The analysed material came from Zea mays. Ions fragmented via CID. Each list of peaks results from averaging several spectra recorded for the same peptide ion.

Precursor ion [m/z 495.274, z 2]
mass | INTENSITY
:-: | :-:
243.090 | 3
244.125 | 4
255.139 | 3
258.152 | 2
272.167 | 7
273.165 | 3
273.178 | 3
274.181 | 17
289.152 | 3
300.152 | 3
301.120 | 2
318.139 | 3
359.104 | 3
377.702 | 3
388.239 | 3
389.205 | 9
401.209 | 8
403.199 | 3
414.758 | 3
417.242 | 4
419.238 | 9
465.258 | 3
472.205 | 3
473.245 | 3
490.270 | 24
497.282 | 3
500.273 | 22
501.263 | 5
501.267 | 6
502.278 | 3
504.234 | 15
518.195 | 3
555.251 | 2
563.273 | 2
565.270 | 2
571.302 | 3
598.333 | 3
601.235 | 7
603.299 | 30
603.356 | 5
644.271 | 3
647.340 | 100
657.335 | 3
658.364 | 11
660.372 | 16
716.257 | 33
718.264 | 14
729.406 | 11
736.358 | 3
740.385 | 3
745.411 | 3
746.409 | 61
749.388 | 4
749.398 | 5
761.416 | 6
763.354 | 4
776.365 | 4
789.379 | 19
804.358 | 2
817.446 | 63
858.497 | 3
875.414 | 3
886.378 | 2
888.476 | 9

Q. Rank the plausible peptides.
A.
#1 TAAVFVEPR: confident

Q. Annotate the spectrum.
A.
244.13  b3
255.14  y2-NH3
272.17  y2
389.21  internal-AAVF
401.21  y3
417.24  internal-AVFV
500.27  y4
647.34  y5
746.41  y6
817.45  y7
888.48  y8

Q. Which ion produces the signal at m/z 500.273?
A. Assignment for m/z 500.273: y4, i.e. the last 4 residues (VEPR), charge 1+.

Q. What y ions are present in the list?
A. y2, y3, y4, y5, y6, y7 and y8.

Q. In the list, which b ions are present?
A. b3.